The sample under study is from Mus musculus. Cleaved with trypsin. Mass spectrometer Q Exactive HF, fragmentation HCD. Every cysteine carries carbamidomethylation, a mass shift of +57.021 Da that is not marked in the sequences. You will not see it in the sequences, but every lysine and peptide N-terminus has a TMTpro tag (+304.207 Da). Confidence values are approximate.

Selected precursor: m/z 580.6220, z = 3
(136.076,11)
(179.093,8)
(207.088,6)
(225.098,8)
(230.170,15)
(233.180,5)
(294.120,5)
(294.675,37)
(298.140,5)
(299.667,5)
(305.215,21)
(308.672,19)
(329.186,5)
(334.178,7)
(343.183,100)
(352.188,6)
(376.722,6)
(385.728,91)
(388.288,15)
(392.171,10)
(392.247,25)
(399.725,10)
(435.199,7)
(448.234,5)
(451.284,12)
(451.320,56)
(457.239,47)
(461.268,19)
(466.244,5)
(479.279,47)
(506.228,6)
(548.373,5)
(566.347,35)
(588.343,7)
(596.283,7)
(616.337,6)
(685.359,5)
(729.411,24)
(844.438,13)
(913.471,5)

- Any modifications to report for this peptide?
  Yes, modified as follows: phosphorylation on S4.

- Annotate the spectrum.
  451.320: y1 +K
566.347: y2 +D
729.411: y3 +Y
844.438: y4 +D
392.247: b1 +S
479.279: b2 +S
616.337: b3 +H
308.672: b3^2
392.171: b4^2 +S(+79.97)
506.228: b6^2 +LD
461.268: b2-H2O
299.667: b3-H2O^2
685.359: b4-H3PO4
343.183: b4-H3PO4^2
399.725: b5-H3PO4^2
913.471: b6-H3PO4
457.239: b6-H3PO4^2
596.283: b8-H3PO4^2
451.284: a2
588.343: a3
207.088: int(SH-H2O)
225.098: int(SH)
136.076: immonium Y
305.215: whole tag

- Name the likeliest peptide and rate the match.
  SSHS(+79.97)LDYDK [99%]

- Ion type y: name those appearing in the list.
  y1, y2, y3 and y4.

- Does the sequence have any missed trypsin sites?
  Zero missed sites.

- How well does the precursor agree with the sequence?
  Theoretical m/z = 580.6214, thus error = +1.0 ppm.